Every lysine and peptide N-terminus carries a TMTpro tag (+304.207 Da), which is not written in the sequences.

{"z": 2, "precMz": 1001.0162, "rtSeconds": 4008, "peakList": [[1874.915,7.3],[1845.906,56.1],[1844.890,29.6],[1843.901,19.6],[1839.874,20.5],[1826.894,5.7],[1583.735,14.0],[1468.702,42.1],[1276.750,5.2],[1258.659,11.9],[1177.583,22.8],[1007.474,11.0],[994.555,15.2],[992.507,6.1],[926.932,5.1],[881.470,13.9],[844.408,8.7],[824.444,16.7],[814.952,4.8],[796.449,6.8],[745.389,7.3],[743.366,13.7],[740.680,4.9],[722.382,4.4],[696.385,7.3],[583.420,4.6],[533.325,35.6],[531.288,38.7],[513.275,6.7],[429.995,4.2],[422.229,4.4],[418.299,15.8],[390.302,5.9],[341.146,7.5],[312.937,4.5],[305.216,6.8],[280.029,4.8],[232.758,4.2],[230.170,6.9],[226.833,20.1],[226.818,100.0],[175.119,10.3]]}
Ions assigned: 175.119 -> y1 +R, 531.288 -> y4 +QVE, 743.366 -> y6 +PD, 844.408 -> y7 +T, 1007.474 -> y8 +Y, 1177.583 -> y10 +GI, 1468.702 -> y12 +YQ, 1583.735 -> y13 +D, 418.299 -> b1 +L, 533.325 -> b2 +D, 696.385 -> b3 +Y, 824.444 -> b4 +Q, 881.470 -> b5 +G, 994.555 -> b6 +I, 1258.659 -> b8 +YT, 1826.894 -> b13, 513.275 -> y4-H2O, 390.302 -> a1, 796.449 -> a4, 992.507 -> precursor-NH3++, 341.146 -> PDQ internal, 305.216 -> tag ion
Proposed peptides: {"LDYQGIYTPDQVER": "99%"}
Modifications: only the fixed ones
Formula: C83[13C]7H138N20[15N]2O29
Observed mass: 2000.018 Da
Residues the ladder does not order: P9-D10, Q11-E13

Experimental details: Digest: trypsin. MS/MS acquired on Orbitrap Fusion Lumos.